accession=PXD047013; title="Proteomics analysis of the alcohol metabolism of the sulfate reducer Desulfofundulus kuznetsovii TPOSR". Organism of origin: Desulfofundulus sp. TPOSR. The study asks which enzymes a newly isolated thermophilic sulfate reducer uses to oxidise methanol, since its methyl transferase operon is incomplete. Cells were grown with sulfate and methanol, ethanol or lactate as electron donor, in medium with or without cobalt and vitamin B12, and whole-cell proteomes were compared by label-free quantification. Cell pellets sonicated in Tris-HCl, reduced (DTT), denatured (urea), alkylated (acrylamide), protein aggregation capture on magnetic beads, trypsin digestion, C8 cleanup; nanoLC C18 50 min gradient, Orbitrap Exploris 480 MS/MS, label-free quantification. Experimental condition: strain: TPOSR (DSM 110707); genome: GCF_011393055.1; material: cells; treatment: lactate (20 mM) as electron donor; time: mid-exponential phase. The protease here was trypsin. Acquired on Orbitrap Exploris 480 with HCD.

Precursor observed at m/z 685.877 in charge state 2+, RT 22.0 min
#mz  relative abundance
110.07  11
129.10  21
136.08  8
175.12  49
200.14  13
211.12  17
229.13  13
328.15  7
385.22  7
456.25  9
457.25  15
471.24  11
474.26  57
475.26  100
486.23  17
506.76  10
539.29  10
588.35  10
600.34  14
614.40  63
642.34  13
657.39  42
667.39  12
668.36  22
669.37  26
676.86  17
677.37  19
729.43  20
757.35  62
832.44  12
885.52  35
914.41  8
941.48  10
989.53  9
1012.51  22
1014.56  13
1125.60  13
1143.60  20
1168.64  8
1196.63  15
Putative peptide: AREEGVDALALAR
Chance of being right: 99%
Close rivals: none in contention
Modifications: none; Elemental formula: C57H99N19O20; Intensity explained: 49%; Bonds covered: 9 of 12; Protein: Cysteine--tRNA ligase (cysS, A0A1M6G3N2); Protein positions: 77-89; Neutral mass: 1369.739 Da; Order not fixed by the main ion series: A1-R2, G5-V6, A8-L9
Identified fragments: [(175.12, "y1"), (211.12, "b2-NH3"), (229.13, "y2-NH3"), (471.24, "b9++"), (486.23, "b4"), (506.76, "b10++"), (614.40, "y6"), (677.37, "parent-NH3++"), (729.43, "y7"), (757.35, "b7"), (885.52, "y9"), (941.48, "b9"), (1012.51, "b10"), (1014.56, "y10"), (1125.60, "b11"), (1143.60, "y11"), (1168.64, "a12"), (1196.63, "b12")]